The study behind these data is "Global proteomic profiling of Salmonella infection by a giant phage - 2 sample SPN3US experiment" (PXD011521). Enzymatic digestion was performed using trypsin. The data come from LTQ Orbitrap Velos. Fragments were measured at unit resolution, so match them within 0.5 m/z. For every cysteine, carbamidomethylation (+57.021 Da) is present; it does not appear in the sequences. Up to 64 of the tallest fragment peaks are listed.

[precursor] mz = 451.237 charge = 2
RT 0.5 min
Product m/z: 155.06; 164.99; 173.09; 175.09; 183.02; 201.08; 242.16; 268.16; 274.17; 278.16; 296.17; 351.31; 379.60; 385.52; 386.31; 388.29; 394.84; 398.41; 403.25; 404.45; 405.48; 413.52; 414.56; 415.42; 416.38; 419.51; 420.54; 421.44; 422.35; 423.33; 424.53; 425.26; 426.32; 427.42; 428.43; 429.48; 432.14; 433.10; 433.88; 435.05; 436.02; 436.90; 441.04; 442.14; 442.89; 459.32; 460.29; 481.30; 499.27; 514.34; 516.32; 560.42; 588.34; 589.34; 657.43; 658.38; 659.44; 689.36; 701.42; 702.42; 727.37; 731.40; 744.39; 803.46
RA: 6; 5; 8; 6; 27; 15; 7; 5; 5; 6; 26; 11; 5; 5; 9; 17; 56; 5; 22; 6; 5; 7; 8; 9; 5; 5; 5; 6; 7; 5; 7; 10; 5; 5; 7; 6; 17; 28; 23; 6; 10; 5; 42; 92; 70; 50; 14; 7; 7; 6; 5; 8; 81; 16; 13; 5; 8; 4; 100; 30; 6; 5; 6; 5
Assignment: (ac)-ASLEANVR (moderate, 80%)
Precursor neutral mass: 900.459 Da
Peaks accounted for: 173.09 is a2; 175.09 is y1; 183.02 is b2-H2O; 201.08 is b2; 274.17 is y2; 296.17 is b3-H2O; 351.31 is y6++; 388.29 is y3; 394.84 is y7++; 425.26 is b4-H2O; 442.14 is parent-H2O++; 459.32 is y4; 460.29 is y4 13C; 514.34 is b5; 588.34 is y5; 589.34 is y5 13C; 701.42 is y6; 702.42 is y6 13C; 727.37 is b7